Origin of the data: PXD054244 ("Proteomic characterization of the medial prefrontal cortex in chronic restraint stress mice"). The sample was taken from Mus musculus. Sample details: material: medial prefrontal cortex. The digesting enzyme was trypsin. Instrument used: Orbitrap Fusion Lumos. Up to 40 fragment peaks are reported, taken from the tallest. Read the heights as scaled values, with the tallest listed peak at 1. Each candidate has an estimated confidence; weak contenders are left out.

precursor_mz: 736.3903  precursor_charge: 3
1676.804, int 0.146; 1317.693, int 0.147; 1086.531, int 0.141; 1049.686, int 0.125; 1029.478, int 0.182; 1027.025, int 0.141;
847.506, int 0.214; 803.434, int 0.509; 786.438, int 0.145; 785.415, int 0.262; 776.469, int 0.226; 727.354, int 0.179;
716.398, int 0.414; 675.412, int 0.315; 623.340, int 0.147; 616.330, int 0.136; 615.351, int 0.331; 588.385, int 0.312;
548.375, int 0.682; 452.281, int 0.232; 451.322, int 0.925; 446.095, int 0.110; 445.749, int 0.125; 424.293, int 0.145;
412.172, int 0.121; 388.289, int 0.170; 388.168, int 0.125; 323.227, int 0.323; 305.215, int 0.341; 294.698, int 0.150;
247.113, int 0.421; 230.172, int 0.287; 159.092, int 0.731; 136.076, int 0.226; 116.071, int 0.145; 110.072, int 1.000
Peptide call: [TMTpro]-FYTSWNQEATSHK[TMTpro] [0.99]
Modifications: a TMTpro tag on the N-terminus and a TMTpro tag on K13 | Theoretical neutral mass: 2206.1304 Da | Error: +8.4 ppm | Bond coverage: 9 of 12 | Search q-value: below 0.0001 | From protein: Sacsin (Sacs, Q9JLC8) | Protein positions: 4400-4412 | Organism: Mus musculus | Order not shown by the fragments: W5-E8
Fragment matches: {"110.072": "imm. H", "136.076": "imm. Y", "159.092": "imm. W", "294.698": "y2^2", "305.215": "tag ion", "388.168": "int SWN", "424.293": "a1", "451.322": "y1", "452.281": "b1", "588.385": "y2", "615.351": "b2", "675.412": "y3", "716.398": "b3", "776.469": "y4", "785.415": "b4-H2O", "803.434": "b4", "847.506": "y5", "1086.531": "b6-NH3"}